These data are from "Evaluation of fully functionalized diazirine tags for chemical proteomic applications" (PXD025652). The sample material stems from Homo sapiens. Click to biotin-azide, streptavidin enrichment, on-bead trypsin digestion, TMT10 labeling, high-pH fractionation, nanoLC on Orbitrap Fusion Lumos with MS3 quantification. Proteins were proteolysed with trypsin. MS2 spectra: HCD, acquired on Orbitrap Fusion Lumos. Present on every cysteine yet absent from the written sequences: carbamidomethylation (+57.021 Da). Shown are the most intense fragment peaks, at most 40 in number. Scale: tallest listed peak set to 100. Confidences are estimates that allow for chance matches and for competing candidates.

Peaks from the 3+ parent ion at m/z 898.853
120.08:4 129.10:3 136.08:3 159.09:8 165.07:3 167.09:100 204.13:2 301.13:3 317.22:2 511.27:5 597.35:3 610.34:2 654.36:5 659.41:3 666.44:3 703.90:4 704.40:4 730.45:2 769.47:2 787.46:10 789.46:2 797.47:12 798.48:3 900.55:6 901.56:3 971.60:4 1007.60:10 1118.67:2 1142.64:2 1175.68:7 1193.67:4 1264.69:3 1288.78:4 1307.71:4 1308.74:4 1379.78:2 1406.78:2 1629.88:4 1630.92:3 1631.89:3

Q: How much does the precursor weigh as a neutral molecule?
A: That works out to 2693.537 Da: (m/z − 1.00728) × 3.

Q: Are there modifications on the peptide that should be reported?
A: The answer is no.

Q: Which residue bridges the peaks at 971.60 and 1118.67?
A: The gap amounts to 147.07; the matching residue is phenylalanine (F) at residue mass 147.07.

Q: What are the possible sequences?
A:
* VRPTVLMPLWNVLGFALGAGTALLGK [99%]

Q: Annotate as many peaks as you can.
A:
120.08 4 b2-NH3^2+
129.10 3 y1-H2O
136.08 3 ?
159.09 8 W immonium
165.07 3 ?
167.09 100 ?
204.13 2 y2
301.13 3 internal WN
317.22 2 y3
511.27 5 internal PLWN
597.35 3 b10^2+
610.34 2 ?
654.36 5 b11^2+
659.41 3 y7
666.44 3 b6
703.90 4 b12^2+
704.40 4 b12^2+ iso1
730.45 2 y8
769.47 2 y9-H2O
787.46 10 y9
789.46 2 ?
797.47 12 b7
798.48 3 ?
900.55 6 y10
901.56 3 ?
971.60 4 y11
1007.60 10 b9
1118.67 2 y12
1142.64 2 ?
1175.68 7 y13
1193.67 4 b10
1264.69 3 ?
1288.78 4 y14
1307.71 4 b11
1308.74 4 ?
1379.78 2 ?
1406.78 2 b12
1629.88 4 ?
1630.92 3 ?
1631.89 3 ?

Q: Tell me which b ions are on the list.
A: b6, b7, b9, b10, b11 and b12.

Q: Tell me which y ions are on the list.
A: y2, y3, y7, y8, y9, y10, y11, y12, y13 and y14.

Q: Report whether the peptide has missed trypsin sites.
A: Zero.